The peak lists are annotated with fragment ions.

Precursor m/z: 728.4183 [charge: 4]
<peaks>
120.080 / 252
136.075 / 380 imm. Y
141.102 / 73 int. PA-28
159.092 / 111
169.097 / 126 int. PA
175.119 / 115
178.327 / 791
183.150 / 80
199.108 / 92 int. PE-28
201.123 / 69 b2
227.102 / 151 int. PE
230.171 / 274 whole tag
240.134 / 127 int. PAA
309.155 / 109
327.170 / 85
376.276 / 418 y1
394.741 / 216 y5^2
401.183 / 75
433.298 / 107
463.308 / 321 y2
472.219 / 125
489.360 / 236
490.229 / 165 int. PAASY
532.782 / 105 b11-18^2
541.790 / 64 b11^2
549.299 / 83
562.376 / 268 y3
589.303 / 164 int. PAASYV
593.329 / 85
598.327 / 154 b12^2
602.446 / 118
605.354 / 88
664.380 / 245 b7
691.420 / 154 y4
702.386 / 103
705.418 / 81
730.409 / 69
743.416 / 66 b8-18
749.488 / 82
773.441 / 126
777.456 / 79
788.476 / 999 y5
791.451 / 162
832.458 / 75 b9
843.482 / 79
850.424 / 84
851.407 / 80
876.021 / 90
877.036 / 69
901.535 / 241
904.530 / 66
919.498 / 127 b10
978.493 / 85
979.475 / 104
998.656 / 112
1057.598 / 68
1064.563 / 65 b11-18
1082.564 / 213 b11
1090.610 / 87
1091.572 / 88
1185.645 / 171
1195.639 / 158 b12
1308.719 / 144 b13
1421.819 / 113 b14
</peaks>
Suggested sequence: SLVHAGVPASYLLIPAASYVLPEVSK[TMT6plex] (0.99)
PTMs: a TMT 6/10/11-plex tag on K26
Calculated monoisotopic mass: 2909.6469 Da
Precursor mass error: -1.0 ppm
Bond coverage: 13 of 25
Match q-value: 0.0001
Protein match: Translation initiation factor eIF2B subunit delta (EIF2B4, Q9UI10)
Protein's organism: Homo sapiens
Precursor neutral mass: 2909.644 Da

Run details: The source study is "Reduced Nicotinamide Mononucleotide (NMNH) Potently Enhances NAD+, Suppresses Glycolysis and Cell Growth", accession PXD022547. This one is from Homo sapiens. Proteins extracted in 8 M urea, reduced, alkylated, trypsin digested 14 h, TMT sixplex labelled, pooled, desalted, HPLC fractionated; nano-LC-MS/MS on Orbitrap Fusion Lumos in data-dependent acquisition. Sample conditions: material: cultured cells. Cleaved with trypsin. The spectra come from Orbitrap Fusion Lumos, and fragmentation was by HCD.